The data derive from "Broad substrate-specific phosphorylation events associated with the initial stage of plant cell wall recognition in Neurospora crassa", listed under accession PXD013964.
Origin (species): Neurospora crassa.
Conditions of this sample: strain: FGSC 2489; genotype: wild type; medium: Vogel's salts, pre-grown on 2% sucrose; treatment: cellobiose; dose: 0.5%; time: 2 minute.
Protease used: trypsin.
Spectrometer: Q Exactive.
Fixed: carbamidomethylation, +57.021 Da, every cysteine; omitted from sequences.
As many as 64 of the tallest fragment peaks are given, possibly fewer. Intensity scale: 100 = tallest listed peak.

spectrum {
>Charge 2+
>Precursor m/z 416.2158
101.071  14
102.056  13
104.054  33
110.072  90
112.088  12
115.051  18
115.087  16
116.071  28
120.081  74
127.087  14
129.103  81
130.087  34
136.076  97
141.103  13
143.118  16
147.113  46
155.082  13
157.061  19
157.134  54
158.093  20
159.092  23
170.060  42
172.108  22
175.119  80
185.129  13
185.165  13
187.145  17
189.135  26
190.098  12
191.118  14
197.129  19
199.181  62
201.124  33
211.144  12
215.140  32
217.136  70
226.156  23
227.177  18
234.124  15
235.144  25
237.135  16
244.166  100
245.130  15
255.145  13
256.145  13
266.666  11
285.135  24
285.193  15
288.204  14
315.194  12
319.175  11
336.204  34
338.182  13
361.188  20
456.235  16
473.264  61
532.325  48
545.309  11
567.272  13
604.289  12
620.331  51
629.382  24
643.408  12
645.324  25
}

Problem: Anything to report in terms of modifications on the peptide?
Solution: No modification to report.

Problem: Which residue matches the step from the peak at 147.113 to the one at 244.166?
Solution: The gap amounts to 97.053; the matching residue is proline (P) at residue mass 97.053.

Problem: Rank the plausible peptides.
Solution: MLDLDPK - very likely

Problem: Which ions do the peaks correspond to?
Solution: y1 = 147.11, y2 = 244.17, b2 = 245.13, y1-H2O = 129.10, y1-NH3 = 130.09, y2-H2O = 226.16, a2 = 217.14, imm(M) = 104.05

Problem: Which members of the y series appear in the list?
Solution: y1 and y2.

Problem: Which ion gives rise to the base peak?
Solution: Peak at m/z 244.166, assigned y2: the last 2 residues (PK), charge 1+.

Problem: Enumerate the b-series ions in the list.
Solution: b2.

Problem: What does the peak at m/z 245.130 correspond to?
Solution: m/z 245.130 is labelled b2, which refers to the first 2 residues (ML), charge 1+.